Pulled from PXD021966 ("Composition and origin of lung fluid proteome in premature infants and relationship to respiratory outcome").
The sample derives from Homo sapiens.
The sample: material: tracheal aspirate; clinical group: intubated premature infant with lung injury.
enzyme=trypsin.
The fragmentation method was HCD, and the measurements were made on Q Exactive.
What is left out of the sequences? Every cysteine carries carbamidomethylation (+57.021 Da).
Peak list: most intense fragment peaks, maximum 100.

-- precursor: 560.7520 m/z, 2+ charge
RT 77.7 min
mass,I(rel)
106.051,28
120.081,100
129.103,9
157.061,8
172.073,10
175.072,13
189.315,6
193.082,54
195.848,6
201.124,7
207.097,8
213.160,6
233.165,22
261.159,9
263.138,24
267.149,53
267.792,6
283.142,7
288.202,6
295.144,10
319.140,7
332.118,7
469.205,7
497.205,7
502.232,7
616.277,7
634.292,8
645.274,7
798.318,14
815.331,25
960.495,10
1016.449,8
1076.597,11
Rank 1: FFDSFGNLSS
Confidence: almost certain
Molecular formula: C52H69N11O17; Theoretical neutral mass: 1119.4873 Da; Mass error: +1.9 ppm; Measured neutral mass: 1119.489 Da; Specificity: one end was not made by the enzyme; Order not shown by the fragments: D3-S4, F5-N7
What each peak is: 106.051 = y1 | 193.082 = y2 | 295.144 = b2 | 497.205 = b4 | 815.331 = b7 | 175.072 = y2-H2O | 798.318 = b7-NH3 | 267.149 = a2 | 172.073 = int GN | 201.124 = int LS | 319.140 = int FGN | 120.081 = imm(F)